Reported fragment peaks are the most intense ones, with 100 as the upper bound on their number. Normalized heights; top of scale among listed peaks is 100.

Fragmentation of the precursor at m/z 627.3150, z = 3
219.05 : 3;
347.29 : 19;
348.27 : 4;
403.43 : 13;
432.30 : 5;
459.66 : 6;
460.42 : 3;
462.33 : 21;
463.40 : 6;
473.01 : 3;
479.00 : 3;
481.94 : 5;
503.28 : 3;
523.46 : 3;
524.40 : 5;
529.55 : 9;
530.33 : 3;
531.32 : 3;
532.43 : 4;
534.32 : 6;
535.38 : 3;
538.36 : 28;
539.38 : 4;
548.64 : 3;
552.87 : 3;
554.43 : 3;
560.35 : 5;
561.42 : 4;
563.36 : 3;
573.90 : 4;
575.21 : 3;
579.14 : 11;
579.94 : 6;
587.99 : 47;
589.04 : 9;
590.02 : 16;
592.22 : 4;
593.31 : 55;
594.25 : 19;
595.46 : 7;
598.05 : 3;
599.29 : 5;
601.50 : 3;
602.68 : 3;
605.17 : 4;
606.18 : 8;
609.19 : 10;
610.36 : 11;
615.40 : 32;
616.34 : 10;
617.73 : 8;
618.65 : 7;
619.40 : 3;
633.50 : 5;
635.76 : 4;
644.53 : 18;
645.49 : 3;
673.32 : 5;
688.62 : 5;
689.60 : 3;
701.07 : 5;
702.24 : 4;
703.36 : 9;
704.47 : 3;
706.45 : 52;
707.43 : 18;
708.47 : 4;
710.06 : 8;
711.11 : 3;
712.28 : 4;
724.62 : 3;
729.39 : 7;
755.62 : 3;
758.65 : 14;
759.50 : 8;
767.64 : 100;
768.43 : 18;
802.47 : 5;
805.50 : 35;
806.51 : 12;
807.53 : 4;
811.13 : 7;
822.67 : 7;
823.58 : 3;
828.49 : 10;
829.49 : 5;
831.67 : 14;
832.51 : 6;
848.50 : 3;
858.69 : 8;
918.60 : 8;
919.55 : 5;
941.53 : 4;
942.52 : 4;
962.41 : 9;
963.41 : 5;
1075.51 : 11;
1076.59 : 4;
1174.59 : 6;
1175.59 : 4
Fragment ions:
347.29: y3
462.33: y4
593.31: y5
706.45: y6
805.50: y7
403.43: y7^2
918.60: y8
590.02: y10^2
633.50: y11^2
831.67: y15^2
219.05: b2
615.40: b6
962.41: b9
1075.51: b10
538.36: b10^2
1174.59: b11
587.99: b11^2
644.53: b12^2
529.55: b10-H2O^2
858.69: b16-H2O^2
758.65: b14-H2O^2 or y14-H2O^2
767.64: y14^2 or b14^2
463.40: y4 13C
594.25: y5 13C
616.34: b6 13C
707.43: y6 13C
806.51: y7 13C
919.55: y8 13C
963.41: b9 13C
1076.59: b10 13C
1175.59: b11 13C
Leading candidate: SMQPGNSPYIVLMDSLK (99%)
Elemental formula: C82H134N20O26S2
Monoisotopic mass: 1878.9220 Da
Precursor error: +0.6 ppm
Bonds covered: 9 of 16
Precursor neutral mass: 1878.923 Da

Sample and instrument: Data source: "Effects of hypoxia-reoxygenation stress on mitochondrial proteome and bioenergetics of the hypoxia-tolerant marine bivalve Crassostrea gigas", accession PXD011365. The sample was taken from Magallana gigas. Sample conditions: material: gill mitochondria; extract: phosphoprotein-enriched mitochondrial proteins. Proteolysis: trypsin. Fragment masses are of low resolution, good to about 0.5 m/z.